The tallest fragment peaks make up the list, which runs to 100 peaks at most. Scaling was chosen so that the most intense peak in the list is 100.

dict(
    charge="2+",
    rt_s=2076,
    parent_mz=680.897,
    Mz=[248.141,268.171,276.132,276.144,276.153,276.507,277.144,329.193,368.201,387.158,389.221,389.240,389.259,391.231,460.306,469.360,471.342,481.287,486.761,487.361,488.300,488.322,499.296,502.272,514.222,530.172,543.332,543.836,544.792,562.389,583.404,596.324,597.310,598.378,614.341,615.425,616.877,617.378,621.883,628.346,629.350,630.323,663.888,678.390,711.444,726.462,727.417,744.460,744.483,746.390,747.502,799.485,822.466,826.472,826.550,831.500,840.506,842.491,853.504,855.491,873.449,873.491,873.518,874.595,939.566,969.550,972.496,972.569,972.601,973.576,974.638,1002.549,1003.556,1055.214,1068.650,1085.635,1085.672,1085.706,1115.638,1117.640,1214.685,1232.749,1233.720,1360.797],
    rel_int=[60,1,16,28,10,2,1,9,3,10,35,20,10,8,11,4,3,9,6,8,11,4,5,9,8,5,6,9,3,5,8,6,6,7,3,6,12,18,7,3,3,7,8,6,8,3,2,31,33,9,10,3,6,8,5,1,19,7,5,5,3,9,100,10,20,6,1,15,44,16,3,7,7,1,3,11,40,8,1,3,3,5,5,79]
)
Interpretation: [+57.0215]-AFLVEEQKIVK
Est. probability: 65%
Measured neutral mass: 1359.779 Da
Peak identities: 487.36 -> y4, 615.43 -> y5, 744.46 -> y6, 873.49 -> y7, 972.57 -> y8, 1085.67 -> y9, 543.33 -> y9^2, 1232.75 -> y10, 616.88 -> y10^2, 276.13 -> b2, 389.22 -> b3, 1214.69 -> b10, 726.46 -> y6-18, 855.49 -> y7-18, 1068.65 -> y9-17, 248.14 -> a2, 1360.80 -> precursor, 617.38 -> y10^2+i, 973.58 -> y8+i

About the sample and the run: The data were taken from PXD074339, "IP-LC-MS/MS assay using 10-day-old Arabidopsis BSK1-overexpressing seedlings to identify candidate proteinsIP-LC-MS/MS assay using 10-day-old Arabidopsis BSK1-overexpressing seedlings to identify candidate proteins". Sample source (organism): Arabidopsis thaliana. The study seeks proteins that interact with the kinase BSK1 in Arabidopsis. Conditions of this sample: material: seedlings; time: 10 days; extract: anti-GFP immunoprecipitation. Peptides were generated by digestion with trypsin. The mass spectrometer used was timsTOF Pro, with CID as the fragmentation method.